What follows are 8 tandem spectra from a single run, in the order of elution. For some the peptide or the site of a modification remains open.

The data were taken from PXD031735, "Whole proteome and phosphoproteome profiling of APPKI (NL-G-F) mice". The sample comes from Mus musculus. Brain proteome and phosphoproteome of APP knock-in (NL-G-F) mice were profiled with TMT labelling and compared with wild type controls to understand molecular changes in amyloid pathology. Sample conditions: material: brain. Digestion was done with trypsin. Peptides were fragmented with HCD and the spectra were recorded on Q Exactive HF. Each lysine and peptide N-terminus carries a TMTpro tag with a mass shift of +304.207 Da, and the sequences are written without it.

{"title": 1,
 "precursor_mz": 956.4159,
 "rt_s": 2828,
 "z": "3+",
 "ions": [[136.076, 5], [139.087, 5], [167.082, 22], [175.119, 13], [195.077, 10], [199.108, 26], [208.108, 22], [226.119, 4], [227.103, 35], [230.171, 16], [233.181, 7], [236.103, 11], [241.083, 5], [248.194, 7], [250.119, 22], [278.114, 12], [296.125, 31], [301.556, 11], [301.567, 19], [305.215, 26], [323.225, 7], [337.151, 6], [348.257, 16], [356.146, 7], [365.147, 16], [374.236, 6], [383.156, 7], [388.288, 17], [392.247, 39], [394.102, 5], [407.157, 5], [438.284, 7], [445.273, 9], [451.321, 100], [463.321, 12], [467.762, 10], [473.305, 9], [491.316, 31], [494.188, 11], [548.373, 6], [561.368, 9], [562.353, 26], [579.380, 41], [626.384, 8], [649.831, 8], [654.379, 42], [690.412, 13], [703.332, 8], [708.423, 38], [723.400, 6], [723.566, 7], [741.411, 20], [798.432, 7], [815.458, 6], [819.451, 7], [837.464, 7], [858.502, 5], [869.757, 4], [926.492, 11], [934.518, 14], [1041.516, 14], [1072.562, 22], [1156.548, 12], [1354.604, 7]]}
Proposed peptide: SVYSGQDDES(ph)PESS(ph)PEEQK as its M+1 isotope
Match probability: 55%
Alternatives: SVYSGQDDES(ph)PES(ph)SPEEQK as its M+1 isotope 20%; SVYSGQDDESPES(ph)S(ph)PEEQK as its M+1 isotope 20%
These differ only in where the modification sits.
Protein match: Ankyrin-2 (Ank2, Q8C8R3)
Position in protein: 3217-3235
Precursor neutral mass: 2866.226 Da (M+1 peak)
Peak labels (first sequence):
451.32  y1
579.38  y2
708.42  y3
837.46  y4
934.52  y5
467.76  y5^2
392.25  b1
491.32  b2
654.38  b3
741.41  b4
798.43  b5
926.49  b6
1041.52  b7
1156.55  b8
561.37  y2-18
562.35  y2-17
690.41  y3-18
819.45  y4-18
473.31  b2-18
723.40  b4-18
1354.60  b10-98
463.32  a2
626.38  a3
199.11  int PE-28
227.10  int PE
356.15  int PEE
394.10  int ES(ph)P
136.08  immonium Y
305.22  tag ion

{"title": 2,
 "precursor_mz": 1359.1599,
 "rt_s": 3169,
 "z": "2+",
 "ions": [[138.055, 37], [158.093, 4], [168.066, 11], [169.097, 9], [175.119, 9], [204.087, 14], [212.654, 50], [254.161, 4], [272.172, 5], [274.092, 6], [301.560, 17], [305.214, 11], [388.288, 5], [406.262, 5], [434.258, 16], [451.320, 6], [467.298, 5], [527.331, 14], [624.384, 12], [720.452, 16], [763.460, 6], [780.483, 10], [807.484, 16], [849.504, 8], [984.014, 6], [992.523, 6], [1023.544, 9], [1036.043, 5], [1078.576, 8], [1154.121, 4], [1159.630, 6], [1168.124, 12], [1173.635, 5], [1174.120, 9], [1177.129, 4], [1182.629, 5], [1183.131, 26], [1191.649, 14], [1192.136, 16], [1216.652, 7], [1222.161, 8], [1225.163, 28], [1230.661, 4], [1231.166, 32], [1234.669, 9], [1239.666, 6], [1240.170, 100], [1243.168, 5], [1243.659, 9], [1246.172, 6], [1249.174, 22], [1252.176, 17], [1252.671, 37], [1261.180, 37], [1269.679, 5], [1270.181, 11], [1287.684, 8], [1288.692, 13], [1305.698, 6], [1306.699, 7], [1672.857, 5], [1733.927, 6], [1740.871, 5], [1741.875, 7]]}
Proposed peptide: ESSREALVEPAS(ph)ES(ph)PRPALAR as its M+1 isotope
Match probability: 85%
Alternatives: other 15%
Molecular formula: C102[13C]7H185N31[15N]2O43P2
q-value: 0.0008
Protein match: Na(+)/H(+) exchange regulatory cofactor NHE-RF1 (Nherf1, P70441)
Position in protein: 262-282
Precursor neutral mass: 2716.305 Da (M+1 peak)
Peak labels:
175.12  y1
527.33  y5
780.48  y7
434.26  b1
1305.70  b9
158.09  y1-17
763.46  y7-17
849.50  y8-98
1159.63  b8-17
1287.68  b9-18
406.26  a1
305.21  tag ion
1288.69  b9-18 M+1
1306.70  b9 M+1

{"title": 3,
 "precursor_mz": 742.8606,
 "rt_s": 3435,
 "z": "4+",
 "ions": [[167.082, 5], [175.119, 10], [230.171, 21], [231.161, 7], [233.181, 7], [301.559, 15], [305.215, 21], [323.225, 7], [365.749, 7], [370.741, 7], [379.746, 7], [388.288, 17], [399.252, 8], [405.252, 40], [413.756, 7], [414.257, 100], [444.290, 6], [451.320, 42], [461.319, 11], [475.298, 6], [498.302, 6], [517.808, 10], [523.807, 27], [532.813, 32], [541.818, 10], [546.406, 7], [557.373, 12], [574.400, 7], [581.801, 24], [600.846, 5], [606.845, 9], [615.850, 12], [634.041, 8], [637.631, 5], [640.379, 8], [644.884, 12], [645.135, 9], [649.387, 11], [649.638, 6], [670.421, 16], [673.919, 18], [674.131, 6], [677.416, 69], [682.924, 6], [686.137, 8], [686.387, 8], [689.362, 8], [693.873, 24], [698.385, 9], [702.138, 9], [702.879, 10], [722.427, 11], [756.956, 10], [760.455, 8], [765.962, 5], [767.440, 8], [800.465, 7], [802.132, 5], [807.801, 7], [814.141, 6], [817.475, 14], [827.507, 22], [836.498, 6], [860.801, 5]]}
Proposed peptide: RLPSS(ph)PAS(ph)PS(ph)PKGT(ph)PEK
Match probability: 70%
Alternatives: RLPS(ph)SPAS(ph)PS(ph)PKGT(ph)PEK 10%; other 20%
These differ only in where the modification sits.
Precursor neutral mass: 2967.413 Da
Peak labels (first sequence):
451.32  y1
677.42  y3
649.64  y11^3
461.32  b1
231.16  b1^2
574.40  b2
379.75  b4^2
760.46  y4-98
817.48  y5-98
673.92  y7-98^2
557.37  b2-17
370.74  b4-18^2
827.51  b5-98
414.26  b5-98^2
498.30  b7-98^2
581.80  b8-98^2
546.41  a2
305.22  tag ion

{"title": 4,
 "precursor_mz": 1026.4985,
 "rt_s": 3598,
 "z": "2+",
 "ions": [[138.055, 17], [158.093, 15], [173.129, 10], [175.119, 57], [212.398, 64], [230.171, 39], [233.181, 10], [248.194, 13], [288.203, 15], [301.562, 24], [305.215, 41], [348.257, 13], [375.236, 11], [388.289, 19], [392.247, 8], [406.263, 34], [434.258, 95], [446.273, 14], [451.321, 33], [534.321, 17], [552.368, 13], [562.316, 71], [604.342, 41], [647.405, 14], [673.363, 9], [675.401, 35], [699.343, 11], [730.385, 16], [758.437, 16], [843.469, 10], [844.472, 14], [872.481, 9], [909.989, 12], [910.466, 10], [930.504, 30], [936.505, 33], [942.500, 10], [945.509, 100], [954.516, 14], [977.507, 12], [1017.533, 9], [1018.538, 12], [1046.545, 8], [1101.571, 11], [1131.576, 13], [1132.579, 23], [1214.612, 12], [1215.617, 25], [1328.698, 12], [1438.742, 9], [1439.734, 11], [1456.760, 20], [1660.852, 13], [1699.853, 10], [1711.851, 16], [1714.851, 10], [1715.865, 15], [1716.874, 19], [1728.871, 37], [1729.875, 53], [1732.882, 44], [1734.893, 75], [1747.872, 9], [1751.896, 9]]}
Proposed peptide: EQLM(ox)NSSLGS(ph)GTASLR as its M+1 isotope
Match probability: 95%
Alternatives: EQLM(ox)NSSLGSGT(ph)ASLR as its M+1 isotope 5%
These differ only in where the modification sits.
Molecular formula: C74[13C]7H141N22[15N]2O33PS
Protein match: Disks large homolog 4 (Dlg4, Q62108)
Position in protein: 409-424
Precursor neutral mass: 2050.982 Da (M+1 peak)
Peak labels (first sequence):
175.12  y1
288.20  y2
375.24  y3
446.27  y4
604.34  y6
434.26  b1
562.32  b2
675.40  b3
158.09  y1-17
673.36  y7-98
730.39  y8-98
843.47  y9-98
930.50  y10-98
1017.53  y11-98
1131.58  y12-98
758.44  b4-64
872.48  b5-64
1046.55  b7-64
406.26  a1
534.32  a2
647.41  a3
305.22  tag ion
844.47  y9-98 M+1
1018.54  y11-98 M+1
1132.58  y12-98 M+1

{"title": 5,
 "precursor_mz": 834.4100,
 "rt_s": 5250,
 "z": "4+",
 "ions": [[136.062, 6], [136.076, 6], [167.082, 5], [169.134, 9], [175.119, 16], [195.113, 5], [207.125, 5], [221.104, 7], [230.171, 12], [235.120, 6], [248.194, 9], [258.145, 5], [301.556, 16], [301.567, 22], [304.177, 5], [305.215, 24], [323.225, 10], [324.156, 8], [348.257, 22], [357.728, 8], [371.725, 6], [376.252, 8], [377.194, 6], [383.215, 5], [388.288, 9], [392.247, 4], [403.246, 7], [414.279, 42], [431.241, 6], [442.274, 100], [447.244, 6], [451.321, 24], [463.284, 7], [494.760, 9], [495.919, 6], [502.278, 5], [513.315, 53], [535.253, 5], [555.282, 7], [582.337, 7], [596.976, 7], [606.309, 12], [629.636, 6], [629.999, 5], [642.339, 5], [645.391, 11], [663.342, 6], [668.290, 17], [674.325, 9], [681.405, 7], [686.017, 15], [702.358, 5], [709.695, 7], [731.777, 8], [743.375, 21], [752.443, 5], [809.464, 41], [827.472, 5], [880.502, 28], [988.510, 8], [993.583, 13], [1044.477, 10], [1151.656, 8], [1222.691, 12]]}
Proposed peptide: HPPEQTNGVHT(ph)PPHVASALAGAVS(ph)PGALR as its M+2 isotope
Match probability: 80%
Alternatives: HPPEQT(ph)NGVHTPPHVASALAGAVS(ph)PGALR as its M+2 isotope 5%
These differ only in where the modification sits.
Protein match: F-box only protein 42 (Fbxo42, Q6PDJ6)
Position in protein: 529-557
Precursor neutral mass: 3333.611 Da (M+2 peak)
Peak labels (first sequence):
175.12  y1
513.32  y5
442.27  b1
383.22  b4^2
447.24  b5^2
582.34  y6-98
681.41  y7-98
752.44  y8-98
809.46  y9-98
880.50  y10-98
993.58  y11-98
1151.66  y13-98
1222.69  y14-98
414.28  a1
195.11  int PP
207.13  int PH-28
235.12  int PH
258.15  int VAS
324.16  int PPE
431.24  int PPHV
502.28  int PPHVA
305.22  tag ion

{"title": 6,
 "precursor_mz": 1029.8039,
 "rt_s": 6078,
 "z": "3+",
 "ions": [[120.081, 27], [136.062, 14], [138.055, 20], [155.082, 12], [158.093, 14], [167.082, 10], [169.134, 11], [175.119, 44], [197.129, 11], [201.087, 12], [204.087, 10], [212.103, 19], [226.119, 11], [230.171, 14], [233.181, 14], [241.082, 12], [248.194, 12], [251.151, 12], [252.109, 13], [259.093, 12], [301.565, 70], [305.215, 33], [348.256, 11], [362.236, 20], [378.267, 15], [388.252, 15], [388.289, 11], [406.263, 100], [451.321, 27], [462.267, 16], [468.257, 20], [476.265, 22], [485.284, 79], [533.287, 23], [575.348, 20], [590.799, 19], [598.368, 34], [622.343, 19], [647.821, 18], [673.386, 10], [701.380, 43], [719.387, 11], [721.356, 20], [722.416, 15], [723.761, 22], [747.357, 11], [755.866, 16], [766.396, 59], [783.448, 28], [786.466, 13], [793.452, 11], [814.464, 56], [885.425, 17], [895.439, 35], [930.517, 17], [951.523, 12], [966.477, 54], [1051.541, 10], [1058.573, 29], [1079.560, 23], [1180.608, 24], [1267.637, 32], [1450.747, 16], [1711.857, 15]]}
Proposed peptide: TPS(ph)ELHNDNFS(ph)LSTIAEGSHPNVR as its M+1 isotope
Match probability: 50%
Alternatives: TPS(ph)ELHNDNFSLST(ph)IAEGSHPNVR as its M+1 isotope 20%; T(ph)PSELHNDNFS(ph)LSTIAEGSHPNVR as its M+1 isotope 10%; TPS(ph)ELHNDNFSLS(ph)TIAEGSHPNVR as its M+1 isotope 10%
These differ only in where the modification sits.
Protein match: Chondroitin sulfate proteoglycan 5 (Cspg5, Q71M36)
Position in protein: 465-488
Precursor neutral mass: 3086.390 Da (M+1 peak)
Peak labels (first sequence):
175.12  y1
485.28  y4
622.34  y5
766.40  y7
895.44  y8
966.48  y9
1079.56  y10
1180.61  y11
1267.64  y12
406.26  b1
158.09  y1-17
468.26  y4-17
701.38  b4-98
814.46  b5-98
951.52  b6-98
476.27  b6-98^2
533.29  b7-98^2
647.82  b9-98^2
721.36  b10-98^2
378.27  a1
201.09  int AE
212.10  int PN
251.15  int LH
252.11  int HN
120.08  immonium F
305.22  tag ion

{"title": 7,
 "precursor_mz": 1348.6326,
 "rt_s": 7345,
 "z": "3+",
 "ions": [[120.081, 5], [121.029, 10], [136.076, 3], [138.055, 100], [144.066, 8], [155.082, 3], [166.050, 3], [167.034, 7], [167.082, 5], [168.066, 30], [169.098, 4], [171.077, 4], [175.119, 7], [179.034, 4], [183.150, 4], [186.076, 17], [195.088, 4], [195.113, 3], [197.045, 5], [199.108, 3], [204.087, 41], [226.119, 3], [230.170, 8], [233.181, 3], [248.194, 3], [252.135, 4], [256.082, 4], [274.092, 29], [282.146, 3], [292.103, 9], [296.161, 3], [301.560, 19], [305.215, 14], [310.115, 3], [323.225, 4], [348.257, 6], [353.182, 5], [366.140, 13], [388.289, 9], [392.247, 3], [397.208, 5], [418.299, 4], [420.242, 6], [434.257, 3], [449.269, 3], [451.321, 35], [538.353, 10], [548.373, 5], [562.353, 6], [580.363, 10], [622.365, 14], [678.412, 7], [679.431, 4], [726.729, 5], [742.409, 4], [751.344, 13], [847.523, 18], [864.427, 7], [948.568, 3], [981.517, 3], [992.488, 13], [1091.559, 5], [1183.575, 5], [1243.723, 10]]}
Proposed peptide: DESDLQVS(ph)PQDGTLSAVAQEGLAVSDSSEGM(ox)SK as its M+2 isotope
Match probability: 30%
Alternatives: DESDLQVSPQDGTLSAVAQEGLAVSDSS(ph)EGM(ox)SK as its M+2 isotope 20%; DESDLQVSPQDGTLSAVAQEGLAVSDS(ph)SEGM(ox)SK as its M+2 isotope 15%; DESDLQVSPQDGTLSAVAQEGLAVS(ph)DSSEGM(ox)SK as its M+2 isotope 10%; other 25%
These differ only in where the modification sits.
Precursor neutral mass: 4042.876 Da (M+2 peak)
Peak labels (first sequence):
451.32  y1
538.35  y2
742.41  y4
420.24  b1
751.34  b4
864.43  b5
992.49  b6
1091.56  b7
678.41  y4-64
981.52  y7-64
1183.58  y9-64
392.25  a1
305.22  tag ion

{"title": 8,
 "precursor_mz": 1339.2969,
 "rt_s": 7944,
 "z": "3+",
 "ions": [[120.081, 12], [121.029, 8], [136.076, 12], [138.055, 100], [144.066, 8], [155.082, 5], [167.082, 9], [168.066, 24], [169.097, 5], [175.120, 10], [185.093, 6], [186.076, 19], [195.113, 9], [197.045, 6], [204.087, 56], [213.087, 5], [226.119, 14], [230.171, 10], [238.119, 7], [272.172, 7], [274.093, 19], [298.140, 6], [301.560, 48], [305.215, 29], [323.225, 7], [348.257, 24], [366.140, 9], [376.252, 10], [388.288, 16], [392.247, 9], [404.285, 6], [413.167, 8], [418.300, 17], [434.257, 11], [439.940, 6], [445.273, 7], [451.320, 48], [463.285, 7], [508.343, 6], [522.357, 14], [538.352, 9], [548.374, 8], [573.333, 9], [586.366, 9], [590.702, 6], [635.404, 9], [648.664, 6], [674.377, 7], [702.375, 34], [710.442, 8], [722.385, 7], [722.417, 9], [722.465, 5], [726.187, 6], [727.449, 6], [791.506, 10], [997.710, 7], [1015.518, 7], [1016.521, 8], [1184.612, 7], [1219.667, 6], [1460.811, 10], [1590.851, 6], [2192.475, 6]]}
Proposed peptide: AS(ph)QEPFS(ph)PAEDVMETDLLEGLAANQDRPSK as its M+2 isotope
Match probability: 85%
Alternatives: other 15%
Molecular formula: C153[13C]14H269N39[15N]4O64P2S
Precursor neutral mass: 4014.869 Da (M+2 peak)
Peak labels:
451.32  y1
538.35  y2
635.40  y3
791.51  y4
1219.67  y8
1460.81  y11
376.25  b1
445.27  b2-98
573.33  b3-98
702.38  b4-98
348.26  a1
298.14  int PAE
413.17  int PAED
120.08  immonium F
305.22  tag ion